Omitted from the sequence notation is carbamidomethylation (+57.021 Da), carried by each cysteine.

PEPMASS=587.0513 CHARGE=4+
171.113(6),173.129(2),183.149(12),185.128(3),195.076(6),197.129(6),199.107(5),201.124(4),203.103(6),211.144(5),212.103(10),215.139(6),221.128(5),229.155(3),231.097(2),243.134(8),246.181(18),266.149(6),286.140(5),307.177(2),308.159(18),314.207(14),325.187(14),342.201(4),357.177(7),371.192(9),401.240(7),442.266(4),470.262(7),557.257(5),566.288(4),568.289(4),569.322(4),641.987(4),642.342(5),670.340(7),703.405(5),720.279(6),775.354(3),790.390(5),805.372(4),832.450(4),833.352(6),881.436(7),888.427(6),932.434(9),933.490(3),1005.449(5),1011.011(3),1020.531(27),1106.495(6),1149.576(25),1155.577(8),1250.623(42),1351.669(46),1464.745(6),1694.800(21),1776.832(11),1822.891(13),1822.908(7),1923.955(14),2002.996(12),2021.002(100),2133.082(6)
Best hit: NPLPTKDDITTESTETRAEVK
Posterior probability: 99%
Calculated mass: 2344.1758 Da
Precursor error: +0.1 ppm
Share of listed intensity explained: 72%
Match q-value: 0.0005
From protein: Thypedin (NEMVEDRAFT_v1g238389, A7RHW3)
Organism: Nematostella vectensis
Precursor neutral mass: 2344.176 Da
Stretches of unproven order: N1-P2, T16-E19, V20-K21
Fragment annotation: 171.113: internal PT-CO, 183.149: internal PL-CO, 195.076: b2-NH3, 197.129: internal IT-H2O, 199.107: internal PT, 203.103: internal TT, 211.144: internal PL, 212.103: b2, 215.139: internal IT, 229.155: y2-NH3, 231.097: internal TE, 246.181: y2, 307.177: b3-H2O, 308.159: b3-NH3, 325.187: b3, 557.257: internal PTKDD, 566.288: y10-H2O++, 641.987: y17+++, 670.340: internal PTKDDI, 703.405: y6, 790.390: y14++, 832.450: y7, 881.436: b8, 933.490: y8, 1011.011: y18++, 1020.531: y9, 1149.576: y10, 1250.623: y11, 1351.669: y12, 1464.745: y13, 1694.800: y15, 1822.908: y16, 1923.955: y17, 2002.996: y18-H2O, 2021.002: y18

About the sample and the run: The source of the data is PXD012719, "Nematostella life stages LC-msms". Sample source (organism): Nematostella vectensis. Proteolytic enzyme: trypsin. Instrument for these spectra: Q Exactive. These are deconvoluted peaks, so an ion of higher charge, the precursor included, can appear at its 1+ m/z.